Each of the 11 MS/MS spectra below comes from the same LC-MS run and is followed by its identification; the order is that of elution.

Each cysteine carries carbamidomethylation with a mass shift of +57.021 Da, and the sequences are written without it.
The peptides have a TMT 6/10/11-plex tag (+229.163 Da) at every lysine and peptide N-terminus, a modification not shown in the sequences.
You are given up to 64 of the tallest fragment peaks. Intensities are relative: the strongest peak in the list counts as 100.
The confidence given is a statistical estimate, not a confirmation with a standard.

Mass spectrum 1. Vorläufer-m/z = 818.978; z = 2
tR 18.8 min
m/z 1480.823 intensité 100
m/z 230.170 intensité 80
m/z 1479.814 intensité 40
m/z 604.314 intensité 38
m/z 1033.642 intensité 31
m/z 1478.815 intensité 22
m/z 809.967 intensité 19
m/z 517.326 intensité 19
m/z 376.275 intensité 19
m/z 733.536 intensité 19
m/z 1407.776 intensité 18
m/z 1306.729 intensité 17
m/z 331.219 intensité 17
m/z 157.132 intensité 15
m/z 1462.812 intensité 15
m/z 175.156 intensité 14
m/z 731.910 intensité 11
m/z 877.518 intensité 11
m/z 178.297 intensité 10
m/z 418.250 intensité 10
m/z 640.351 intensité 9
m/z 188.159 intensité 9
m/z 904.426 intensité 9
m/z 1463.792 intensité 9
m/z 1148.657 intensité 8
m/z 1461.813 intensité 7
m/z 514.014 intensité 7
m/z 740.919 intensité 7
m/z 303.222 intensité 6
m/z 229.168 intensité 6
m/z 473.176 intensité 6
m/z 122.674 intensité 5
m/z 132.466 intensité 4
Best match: TSADGNEKK
How sure: firm
Runners-up: none in contention
Mods: only the fixed ones
Theoretical neutral mass: 1635.9400 Da
Annotation:
tag ion 230.170
a1 303.222
b1 331.219
y1 376.275
b2 418.250
y5++ 517.326
b4 604.314
y2 733.536
precursor-H2O++ 809.967
b7 904.426
y5 1033.642
y6 1148.657
y8 1306.729

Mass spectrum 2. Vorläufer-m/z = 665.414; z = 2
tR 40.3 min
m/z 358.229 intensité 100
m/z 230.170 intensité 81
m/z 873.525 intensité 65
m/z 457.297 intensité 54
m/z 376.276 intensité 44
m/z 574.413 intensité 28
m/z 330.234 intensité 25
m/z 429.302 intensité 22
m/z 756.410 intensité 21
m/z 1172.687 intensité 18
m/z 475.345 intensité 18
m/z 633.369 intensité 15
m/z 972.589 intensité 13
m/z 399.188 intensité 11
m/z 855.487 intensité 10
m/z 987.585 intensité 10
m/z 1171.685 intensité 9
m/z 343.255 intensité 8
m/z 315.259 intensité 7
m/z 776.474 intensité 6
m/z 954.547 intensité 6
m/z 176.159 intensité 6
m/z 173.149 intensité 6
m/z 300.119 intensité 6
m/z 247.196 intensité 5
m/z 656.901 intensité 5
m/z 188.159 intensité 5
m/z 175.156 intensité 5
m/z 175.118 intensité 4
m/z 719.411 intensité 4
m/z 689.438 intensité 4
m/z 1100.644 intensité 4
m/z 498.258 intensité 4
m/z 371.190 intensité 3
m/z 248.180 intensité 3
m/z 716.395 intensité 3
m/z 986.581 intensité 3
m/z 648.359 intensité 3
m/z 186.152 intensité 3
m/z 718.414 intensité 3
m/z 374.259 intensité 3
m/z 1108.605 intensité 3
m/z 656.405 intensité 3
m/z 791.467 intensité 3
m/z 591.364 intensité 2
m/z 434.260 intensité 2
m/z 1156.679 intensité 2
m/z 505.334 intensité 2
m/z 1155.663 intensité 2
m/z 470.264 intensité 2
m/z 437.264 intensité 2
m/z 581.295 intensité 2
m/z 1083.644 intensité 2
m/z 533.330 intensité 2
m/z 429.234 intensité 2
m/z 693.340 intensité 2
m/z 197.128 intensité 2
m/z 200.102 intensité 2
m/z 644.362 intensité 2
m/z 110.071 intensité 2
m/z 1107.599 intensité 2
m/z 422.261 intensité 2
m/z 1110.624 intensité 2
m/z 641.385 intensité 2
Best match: QVPSDVVK
How sure: firm
Runners-up: none in contention
Mods: only the fixed ones
Theoretical neutral mass: 1328.8069 Da
Annotation:
VP internal 197.128
tag ion 230.170
PSD internal 300.119
a1 330.234
b1 358.229
y1 376.276
VPSD internal 399.188
a2 429.302
y6++ 437.264
b2 457.297
y2 475.345
PSDVV internal 498.258
y3 574.413
b4 641.385
precursor-H2O++ 656.405
precursor-NH3++ 656.901
y4 689.438
b5 756.410
y5 776.474
y6 873.525
b7 954.547
y7 972.589

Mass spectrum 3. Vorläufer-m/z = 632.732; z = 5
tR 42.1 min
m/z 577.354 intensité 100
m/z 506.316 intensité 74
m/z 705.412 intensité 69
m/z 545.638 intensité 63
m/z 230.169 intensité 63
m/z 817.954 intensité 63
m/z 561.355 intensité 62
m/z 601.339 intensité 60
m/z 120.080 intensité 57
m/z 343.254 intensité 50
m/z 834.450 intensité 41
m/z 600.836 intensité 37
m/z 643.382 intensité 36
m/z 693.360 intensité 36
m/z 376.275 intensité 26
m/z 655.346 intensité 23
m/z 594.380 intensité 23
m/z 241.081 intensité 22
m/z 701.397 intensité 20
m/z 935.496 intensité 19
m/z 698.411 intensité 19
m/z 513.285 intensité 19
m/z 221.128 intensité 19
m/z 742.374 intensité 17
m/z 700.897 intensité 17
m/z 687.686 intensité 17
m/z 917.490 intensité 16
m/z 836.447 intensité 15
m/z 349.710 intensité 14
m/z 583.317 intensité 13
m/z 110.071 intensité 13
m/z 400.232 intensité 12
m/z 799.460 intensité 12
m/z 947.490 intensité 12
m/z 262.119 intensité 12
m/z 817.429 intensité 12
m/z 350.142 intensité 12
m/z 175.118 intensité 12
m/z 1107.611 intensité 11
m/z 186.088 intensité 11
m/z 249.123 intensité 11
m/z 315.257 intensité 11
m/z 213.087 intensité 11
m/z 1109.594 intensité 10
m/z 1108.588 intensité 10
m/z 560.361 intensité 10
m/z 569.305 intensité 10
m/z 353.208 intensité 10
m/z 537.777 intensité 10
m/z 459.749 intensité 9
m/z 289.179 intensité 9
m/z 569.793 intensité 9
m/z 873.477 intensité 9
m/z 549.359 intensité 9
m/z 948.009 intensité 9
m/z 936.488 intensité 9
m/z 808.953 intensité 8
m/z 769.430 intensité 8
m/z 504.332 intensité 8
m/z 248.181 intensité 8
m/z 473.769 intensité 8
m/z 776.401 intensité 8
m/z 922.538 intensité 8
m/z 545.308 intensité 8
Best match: IYAQETFNAEEPHDKETHGQK
How sure: firm
Runners-up: none in contention
Mods: only the fixed ones
Theoretical neutral mass: 3158.6241 Da
Annotation:
imm H 110.071
imm F 120.080
NA internal 186.088
TF-CO internal 221.128
tag ion 230.169
TF internal 249.123
FN internal 262.119
a1 315.257
b1 343.254
y4++ 349.710
PHD internal 350.142
y1 376.275
y5++ 400.232
y2 504.332
b2 506.316
y9+++ 513.285
y10+++ 545.638
a3 549.359
y3 561.355
b3 577.354
y7++ 643.382
y13+++ 655.346
y14+++ 693.360
y4 698.411
y8++ 700.897
y8++ isotope 701.397
b4 705.412
y15+++ 742.374
y9++ 769.430
y5 799.460
y10-H2O++ 808.953
b5-NH3 817.429
y10++ 817.954
b5 834.450
PHDKE internal 836.447
y11-H2O++ 873.477
b6-H2O 917.490
b6 935.496

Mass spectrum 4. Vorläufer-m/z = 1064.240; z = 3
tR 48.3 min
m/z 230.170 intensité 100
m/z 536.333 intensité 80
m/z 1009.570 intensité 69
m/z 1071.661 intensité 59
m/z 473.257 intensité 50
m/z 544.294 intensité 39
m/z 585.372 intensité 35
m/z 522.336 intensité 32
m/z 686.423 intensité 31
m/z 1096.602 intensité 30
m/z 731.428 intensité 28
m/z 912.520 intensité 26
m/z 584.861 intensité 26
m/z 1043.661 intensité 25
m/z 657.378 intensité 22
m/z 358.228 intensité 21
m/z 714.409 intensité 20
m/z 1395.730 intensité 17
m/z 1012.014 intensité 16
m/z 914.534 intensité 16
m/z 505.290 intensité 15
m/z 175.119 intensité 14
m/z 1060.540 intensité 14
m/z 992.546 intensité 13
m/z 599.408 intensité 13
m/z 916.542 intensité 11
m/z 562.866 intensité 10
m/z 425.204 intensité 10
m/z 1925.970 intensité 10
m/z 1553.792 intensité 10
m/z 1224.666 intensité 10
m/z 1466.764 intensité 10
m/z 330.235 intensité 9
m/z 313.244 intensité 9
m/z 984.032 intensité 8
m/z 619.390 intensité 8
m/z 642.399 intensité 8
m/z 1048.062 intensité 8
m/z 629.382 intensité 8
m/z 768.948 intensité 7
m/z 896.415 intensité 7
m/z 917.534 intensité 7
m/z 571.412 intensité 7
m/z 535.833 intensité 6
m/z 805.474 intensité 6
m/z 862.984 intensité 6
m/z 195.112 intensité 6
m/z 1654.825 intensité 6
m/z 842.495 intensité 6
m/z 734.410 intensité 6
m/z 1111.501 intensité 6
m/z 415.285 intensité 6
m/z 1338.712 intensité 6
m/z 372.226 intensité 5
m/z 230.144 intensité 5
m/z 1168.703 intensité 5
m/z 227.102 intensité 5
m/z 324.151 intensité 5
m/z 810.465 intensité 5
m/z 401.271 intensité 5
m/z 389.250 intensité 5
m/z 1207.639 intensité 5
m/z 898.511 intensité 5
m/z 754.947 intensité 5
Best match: QDAIGKPPPSSTSAGNQSPPETPVLTR
How sure: firm
Runners-up: none in contention
Mods: only the fixed ones
Theoretical neutral mass: 3189.7036 Da
Annotation:
y1 175.119
PP internal 195.112
PE internal 227.102
tag ion 230.170
a1 330.235
b1 358.228
y3-NH3 372.226
y3 389.250
GK internal 415.285
PPET internal 425.204
b2 473.257
y9++ 505.290
b6++ 536.333
b3 544.294
b7++ 584.861
y5 585.372
AIGK internal 599.408
a4 629.382
b4 657.378
y6 686.423
b5 714.409
b11++ 768.948
b12-H2O++ 810.465
b13++ 862.984
b14++ 898.511
y8 912.520
b16++ 984.032
y9-NH3 992.546
y9 1009.570
y20++ 1012.014
a6 1043.661
b17++ 1048.062
y21++ 1060.540
b6 1071.661
y10 1096.602
b7 1168.703
y11-NH3 1207.639
y11 1224.666
y12 1338.712
y13 1395.730
y14 1466.764
y15 1553.792
y16 1654.825
y19 1925.970

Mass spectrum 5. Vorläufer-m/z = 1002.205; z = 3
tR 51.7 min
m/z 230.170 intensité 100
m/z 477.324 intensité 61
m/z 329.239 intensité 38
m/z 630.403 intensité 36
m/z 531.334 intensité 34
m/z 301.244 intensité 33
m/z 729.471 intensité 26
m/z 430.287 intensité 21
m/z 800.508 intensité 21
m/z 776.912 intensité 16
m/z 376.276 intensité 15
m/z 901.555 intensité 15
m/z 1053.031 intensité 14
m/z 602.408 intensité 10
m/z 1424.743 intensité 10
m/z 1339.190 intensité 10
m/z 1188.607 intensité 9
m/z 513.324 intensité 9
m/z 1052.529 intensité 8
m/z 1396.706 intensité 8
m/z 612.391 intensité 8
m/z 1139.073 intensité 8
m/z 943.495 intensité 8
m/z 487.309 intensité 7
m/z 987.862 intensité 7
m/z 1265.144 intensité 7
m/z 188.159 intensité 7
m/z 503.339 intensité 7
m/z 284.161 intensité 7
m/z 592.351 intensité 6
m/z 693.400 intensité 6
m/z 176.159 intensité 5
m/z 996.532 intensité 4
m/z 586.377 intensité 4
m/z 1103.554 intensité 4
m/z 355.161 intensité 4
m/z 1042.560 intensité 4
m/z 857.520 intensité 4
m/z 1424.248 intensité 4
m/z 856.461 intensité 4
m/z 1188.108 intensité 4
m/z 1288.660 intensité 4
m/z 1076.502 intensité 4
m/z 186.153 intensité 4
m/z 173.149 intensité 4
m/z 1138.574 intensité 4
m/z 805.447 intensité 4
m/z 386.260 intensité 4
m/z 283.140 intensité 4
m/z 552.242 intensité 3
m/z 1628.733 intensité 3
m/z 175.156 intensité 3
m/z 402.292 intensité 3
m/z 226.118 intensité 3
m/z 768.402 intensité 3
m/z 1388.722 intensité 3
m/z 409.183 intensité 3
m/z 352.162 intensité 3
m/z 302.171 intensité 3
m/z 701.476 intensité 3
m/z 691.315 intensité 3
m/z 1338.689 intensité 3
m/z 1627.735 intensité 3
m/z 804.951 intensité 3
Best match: VTTVVATPGQGPDRPQEVSYTDTK
How sure: firm
Runners-up: none in contention
Mods: only the fixed ones
Theoretical neutral mass: 3003.5919 Da
Annotation:
PQ internal 226.118
tag ion 230.170
PGQ internal 283.140
TTV-H2O internal 284.161
a1 301.244
TTV internal 302.171
b1 329.239
PQE internal 355.161
y1 376.276
a2 402.292
b2 430.287
y2 477.324
a3 503.339
b3-H2O 513.324
b3 531.334
PGQGPD internal 552.242
y3 592.351
a4 602.408
b4-H2O 612.391
b4 630.403
y4 693.400
a5 701.476
b5 729.471
y11-NH3++ 768.402
y11++ 776.912
b6 800.508
b14++ 804.951
b14++ isotope 805.447
y5 856.461
b7 901.555
y6 943.495
precursor-NH3+++ 996.532
y7 1042.560
y17++ 1052.529
y17++ isotope 1053.031
y19++ 1138.574
y19++ isotope 1139.073
y20++ 1188.108
y20++ isotope 1188.607
y23++ 1338.689
y10 1396.706

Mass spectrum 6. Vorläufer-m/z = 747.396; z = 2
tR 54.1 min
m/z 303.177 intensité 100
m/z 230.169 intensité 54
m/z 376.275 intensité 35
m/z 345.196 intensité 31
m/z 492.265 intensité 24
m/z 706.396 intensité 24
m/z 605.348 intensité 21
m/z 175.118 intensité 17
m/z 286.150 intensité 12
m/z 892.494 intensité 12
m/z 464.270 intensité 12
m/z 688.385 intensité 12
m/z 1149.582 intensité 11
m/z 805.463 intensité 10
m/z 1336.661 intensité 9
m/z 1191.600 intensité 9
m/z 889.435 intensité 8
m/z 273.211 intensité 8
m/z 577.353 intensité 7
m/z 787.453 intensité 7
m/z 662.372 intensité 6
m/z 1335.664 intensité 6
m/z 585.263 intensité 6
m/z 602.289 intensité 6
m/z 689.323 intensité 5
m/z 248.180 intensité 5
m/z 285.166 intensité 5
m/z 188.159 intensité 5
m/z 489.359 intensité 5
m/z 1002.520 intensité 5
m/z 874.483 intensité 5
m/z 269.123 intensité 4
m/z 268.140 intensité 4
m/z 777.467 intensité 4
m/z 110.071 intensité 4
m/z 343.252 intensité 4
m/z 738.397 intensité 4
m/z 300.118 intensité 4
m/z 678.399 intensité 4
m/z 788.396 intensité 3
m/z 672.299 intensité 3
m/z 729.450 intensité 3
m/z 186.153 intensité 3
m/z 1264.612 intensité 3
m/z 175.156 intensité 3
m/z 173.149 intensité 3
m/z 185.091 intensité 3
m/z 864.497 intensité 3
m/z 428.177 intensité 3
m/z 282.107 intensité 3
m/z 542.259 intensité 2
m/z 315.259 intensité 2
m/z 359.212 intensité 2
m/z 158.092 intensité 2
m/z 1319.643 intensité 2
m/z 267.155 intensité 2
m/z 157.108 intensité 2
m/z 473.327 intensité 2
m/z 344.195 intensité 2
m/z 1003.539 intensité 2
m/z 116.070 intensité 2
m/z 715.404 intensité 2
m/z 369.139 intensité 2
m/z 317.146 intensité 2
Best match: DFLTVSPSDQR
How sure: firm
Runners-up: none in contention
Mods: only the fixed ones
Theoretical neutral mass: 1492.7725 Da
Annotation:
y1-H2O 157.108
y1-NH3 158.092
y1 175.118
SP internal 185.091
tag ion 230.169
PSD-H2O internal 282.107
y2-H2O 285.166
y2-NH3 286.150
PSD internal 300.118
y2 303.177
b1 345.196
PSDQ internal 428.177
a2 464.270
b2 492.265
a3 577.353
y5-NH3 585.263
y5 602.289
b3 605.348
y6-NH3 672.299
a4 678.399
b4-H2O 688.385
y6 689.323
b4 706.396
a5 777.467
b5-H2O 787.453
b5 805.463
a6 864.497
b6-H2O 874.483
y8 889.435
b6 892.494
y9 1002.520
y10 1149.582
b9 1191.600

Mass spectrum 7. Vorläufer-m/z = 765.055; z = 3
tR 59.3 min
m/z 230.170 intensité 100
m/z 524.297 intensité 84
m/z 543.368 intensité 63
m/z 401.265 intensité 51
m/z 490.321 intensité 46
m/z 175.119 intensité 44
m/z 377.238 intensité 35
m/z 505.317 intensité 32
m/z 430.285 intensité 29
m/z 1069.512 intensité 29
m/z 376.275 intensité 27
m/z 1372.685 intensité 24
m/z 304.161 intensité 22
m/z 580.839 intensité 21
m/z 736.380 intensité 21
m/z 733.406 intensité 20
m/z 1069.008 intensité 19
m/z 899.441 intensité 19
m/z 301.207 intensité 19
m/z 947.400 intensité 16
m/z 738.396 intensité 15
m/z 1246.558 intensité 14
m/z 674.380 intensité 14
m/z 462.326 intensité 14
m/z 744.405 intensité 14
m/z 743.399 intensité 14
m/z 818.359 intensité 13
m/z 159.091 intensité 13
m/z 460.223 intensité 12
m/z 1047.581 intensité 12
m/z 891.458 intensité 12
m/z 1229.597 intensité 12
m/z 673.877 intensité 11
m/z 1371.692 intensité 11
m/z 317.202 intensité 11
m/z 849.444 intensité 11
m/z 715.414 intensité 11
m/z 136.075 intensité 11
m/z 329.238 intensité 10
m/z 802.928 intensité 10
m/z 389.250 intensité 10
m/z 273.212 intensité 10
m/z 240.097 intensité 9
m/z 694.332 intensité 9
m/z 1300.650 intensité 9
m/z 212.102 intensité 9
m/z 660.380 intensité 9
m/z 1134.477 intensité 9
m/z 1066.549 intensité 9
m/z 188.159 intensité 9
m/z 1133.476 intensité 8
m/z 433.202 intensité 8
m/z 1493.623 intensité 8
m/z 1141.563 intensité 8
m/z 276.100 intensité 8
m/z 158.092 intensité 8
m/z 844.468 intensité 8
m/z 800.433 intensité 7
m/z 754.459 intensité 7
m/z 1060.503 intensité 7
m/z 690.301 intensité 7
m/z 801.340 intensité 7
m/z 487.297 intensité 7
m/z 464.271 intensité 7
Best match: VKDMDLWEQQEEER
How sure: firm
Runners-up: none in contention
Mods: only the fixed ones
Theoretical neutral mass: 2292.1462 Da
Annotation:
y1-NH3 158.092
imm W 159.091
y1 175.119
tag ion 230.170
y2 304.161
b1 329.238
b3++ 401.265
y3 433.202
b5++ 524.297
b6++ 580.839
b7++ 673.877
b7++ isotope 674.380
y5 690.301
b8++ 738.396
y6-NH3 801.340
y6 818.359
y7 947.400
b5 1047.581
y8 1133.476
y8 isotope 1134.477
y9 1246.558

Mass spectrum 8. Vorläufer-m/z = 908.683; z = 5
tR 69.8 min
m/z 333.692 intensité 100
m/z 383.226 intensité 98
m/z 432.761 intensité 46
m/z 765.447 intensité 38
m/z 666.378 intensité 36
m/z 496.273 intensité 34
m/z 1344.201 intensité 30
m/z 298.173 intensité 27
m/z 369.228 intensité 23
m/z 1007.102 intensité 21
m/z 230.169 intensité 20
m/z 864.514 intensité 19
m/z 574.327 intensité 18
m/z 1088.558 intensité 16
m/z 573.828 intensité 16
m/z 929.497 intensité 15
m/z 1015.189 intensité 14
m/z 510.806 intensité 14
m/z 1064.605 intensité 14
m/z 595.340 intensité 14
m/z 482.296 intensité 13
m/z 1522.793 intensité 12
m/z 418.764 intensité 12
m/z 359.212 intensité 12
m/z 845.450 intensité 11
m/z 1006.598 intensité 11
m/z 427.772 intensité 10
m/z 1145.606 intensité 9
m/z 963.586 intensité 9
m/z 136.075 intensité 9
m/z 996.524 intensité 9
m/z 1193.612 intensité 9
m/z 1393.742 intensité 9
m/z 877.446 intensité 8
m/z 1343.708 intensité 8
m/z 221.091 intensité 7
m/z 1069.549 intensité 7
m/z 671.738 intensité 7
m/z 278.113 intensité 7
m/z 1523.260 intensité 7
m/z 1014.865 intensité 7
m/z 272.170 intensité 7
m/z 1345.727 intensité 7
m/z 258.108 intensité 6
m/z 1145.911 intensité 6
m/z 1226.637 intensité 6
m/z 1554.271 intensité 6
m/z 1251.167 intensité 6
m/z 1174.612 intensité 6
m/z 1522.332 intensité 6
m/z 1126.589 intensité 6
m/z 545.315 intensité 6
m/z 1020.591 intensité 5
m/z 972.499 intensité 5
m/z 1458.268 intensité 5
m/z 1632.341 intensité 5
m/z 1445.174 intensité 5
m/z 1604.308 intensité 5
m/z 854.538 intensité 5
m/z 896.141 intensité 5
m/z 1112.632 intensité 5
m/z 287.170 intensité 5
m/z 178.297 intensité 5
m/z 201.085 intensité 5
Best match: EHVAVVVGSGIGYGAEVGEEEDDKTSLLQEEKPQPR
How sure: good
Runners-up: none in contention
Mods: only the fixed ones
Theoretical neutral mass: 4538.3749 Da
Annotation:
imm Y 136.075
AE internal 201.085
GY internal 221.091
tag ion 230.169
QE internal 258.108
y2 272.170
GYG internal 278.113
b3++ 298.173
b4++ 333.692
b1 359.212
b5++ 383.226
y5++ 427.772
b6++ 432.761
b7++ 482.296
b2 496.273
b8++ 510.806
b9-H2O++ 545.315
b10-H2O++ 573.828
b10-H2O++ isotope 574.327
b3 595.340
b4 666.378
b5 765.447
y5 854.538
b6 864.514
y19+++ 896.141
b7 963.586
y13++ 1006.598
y13++ isotope 1007.102
y23+++ 1014.865
y7 1112.632
y19++ 1343.708

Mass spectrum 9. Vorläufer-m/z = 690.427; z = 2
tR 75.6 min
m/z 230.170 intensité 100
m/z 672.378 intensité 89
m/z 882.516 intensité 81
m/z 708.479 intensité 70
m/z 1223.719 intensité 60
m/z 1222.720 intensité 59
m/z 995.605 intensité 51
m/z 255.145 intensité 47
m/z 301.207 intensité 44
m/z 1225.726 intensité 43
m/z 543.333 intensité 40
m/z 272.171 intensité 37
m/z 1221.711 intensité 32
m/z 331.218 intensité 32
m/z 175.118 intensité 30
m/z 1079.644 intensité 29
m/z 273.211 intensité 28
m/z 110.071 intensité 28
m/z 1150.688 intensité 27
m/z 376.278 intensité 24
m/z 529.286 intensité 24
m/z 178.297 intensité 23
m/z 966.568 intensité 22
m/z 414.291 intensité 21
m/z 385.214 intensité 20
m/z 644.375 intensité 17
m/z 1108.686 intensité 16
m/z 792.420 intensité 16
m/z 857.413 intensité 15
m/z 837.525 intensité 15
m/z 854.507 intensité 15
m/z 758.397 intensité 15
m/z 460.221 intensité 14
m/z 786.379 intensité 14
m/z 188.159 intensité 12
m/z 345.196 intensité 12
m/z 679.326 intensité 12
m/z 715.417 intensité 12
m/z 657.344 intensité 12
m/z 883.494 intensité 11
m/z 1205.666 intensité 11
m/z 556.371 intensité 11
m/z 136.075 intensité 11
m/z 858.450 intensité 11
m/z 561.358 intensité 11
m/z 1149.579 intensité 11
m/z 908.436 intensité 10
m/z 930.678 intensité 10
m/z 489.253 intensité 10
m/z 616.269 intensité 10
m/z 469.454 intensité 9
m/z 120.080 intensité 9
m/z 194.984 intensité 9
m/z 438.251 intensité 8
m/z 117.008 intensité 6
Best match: ALEEPLLLPR
How sure: firm
Runners-up: none in contention
Mods: only the fixed ones
Theoretical neutral mass: 1378.8387 Da
Annotation:
y1 175.118
tag ion 230.170
y2-NH3 255.145
y2 272.171
a1 273.211
b1 301.207
b2 414.291
b3 543.333
b4 672.378
y6 708.479
y7 837.525
b6 882.516
y8 966.568
b7 995.605
y9 1079.644
b8 1108.686

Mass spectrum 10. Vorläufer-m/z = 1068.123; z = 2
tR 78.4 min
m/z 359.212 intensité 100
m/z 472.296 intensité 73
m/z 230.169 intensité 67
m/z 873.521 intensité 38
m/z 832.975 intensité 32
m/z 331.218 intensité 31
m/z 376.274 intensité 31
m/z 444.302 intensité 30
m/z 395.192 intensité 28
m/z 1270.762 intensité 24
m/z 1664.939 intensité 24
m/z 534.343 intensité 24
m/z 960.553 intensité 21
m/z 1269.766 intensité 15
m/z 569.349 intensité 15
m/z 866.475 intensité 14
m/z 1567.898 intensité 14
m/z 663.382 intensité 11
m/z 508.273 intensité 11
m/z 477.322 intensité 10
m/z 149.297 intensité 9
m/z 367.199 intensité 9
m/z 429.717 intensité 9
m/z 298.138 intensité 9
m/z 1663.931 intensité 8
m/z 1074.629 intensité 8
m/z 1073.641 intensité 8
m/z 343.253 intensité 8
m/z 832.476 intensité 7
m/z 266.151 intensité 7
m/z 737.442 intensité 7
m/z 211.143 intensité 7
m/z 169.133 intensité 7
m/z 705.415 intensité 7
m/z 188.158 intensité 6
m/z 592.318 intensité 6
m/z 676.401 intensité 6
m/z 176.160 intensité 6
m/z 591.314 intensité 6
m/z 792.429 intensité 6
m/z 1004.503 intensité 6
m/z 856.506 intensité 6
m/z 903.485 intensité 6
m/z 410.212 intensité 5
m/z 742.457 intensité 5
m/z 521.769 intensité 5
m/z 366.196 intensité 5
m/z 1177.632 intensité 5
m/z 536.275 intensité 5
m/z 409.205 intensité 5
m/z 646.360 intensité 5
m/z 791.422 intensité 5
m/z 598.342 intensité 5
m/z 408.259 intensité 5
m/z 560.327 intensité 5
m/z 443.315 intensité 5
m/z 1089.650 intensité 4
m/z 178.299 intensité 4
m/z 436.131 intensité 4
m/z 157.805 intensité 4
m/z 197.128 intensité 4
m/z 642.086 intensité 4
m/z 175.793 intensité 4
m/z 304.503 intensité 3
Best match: ELPPAEPVLSPLEGTK
How sure: firm
Runners-up: none in contention
Mods: only the fixed ones
Theoretical neutral mass: 2134.2291 Da
Annotation:
PV-CO internal 169.133
PV internal 197.128
LP internal 211.143
tag ion 230.169
PPA internal 266.151
PAE internal 298.138
a1 331.218
b1 359.212
y1 376.274
PPAE internal 395.192
a2 444.302
b2 472.296
y2 477.322
y3 534.343
b3 569.349
PPAEPV internal 591.314
y4-NH3 646.360
y4 663.382
b5 737.442
y14++ 832.476
b6 866.475
y6 873.521
y7 960.553
y8 1073.641
y10 1269.766
y14 1663.931

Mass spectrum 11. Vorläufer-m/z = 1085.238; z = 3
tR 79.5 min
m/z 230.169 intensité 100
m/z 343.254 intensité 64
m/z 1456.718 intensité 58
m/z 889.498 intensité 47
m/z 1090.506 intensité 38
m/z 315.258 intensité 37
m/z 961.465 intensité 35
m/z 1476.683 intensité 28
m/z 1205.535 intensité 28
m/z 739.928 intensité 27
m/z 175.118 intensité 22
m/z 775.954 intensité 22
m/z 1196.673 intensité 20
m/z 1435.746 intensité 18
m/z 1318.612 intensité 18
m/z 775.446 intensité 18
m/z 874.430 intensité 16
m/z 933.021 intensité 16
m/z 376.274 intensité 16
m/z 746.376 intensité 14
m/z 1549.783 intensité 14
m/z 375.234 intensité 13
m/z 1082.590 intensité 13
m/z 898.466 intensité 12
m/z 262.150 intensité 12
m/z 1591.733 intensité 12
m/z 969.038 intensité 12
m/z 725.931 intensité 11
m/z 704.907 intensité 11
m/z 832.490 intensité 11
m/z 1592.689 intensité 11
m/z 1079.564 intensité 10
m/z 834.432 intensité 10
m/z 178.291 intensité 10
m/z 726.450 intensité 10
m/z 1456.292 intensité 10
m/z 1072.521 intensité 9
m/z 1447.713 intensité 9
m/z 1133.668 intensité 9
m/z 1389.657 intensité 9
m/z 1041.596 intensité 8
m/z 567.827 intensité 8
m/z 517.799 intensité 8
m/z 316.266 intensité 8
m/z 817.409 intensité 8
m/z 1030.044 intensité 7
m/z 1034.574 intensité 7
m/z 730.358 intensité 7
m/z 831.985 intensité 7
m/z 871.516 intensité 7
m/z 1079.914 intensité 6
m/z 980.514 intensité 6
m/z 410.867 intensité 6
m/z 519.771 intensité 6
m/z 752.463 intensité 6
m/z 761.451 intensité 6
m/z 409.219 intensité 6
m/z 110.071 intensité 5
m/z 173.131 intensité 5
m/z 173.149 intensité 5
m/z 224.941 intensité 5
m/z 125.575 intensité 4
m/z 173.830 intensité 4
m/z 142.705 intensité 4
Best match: LPATRPEGVLGSAALDSALDESGAGGAGELSR
How sure: firm
Runners-up: none in contention
Mods: only the fixed ones
Theoretical neutral mass: 3252.6789 Da
Annotation:
y1 175.118
tag ion 230.169
y2 262.150
a1 315.258
b1 343.254
y3 375.234
b8-NH3++ 517.799
b13++ 739.928
y8 746.376
b14++ 775.446
b14++ isotope 775.954
y9 817.409
b15++ 831.985
b15++ isotope 832.490
y10 874.430
b16++ 889.498
b17++ 933.021
y11 961.465
b8-NH3 1034.574
precursor-NH3+++ 1079.564
b20++ 1082.590
y12 1090.506
y13 1205.535
y14 1318.612
y15 1389.657
y31-NH3++ 1447.713
y16 1476.683
y17 1591.733

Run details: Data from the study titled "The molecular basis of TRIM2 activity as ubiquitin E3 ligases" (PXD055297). Organisms in this study: Homo sapiens and Mus musculus. Lysis, reduction/alkylation, SP3 trypsin digestion, TMT isobaric labelling, pooling, offline high pH reversed-phase fractionation; nanoLC C18 with DDA on Orbitrap Fusion Lumos, positive mode. Experimental condition: method: TMT isobaric labelling, high pH reversed-phase fractionation, nanoLC-MS/MS DDA; fraction: fraction 11. Proteins were subjected to digestion with trypsin. Fragmentation | HCD.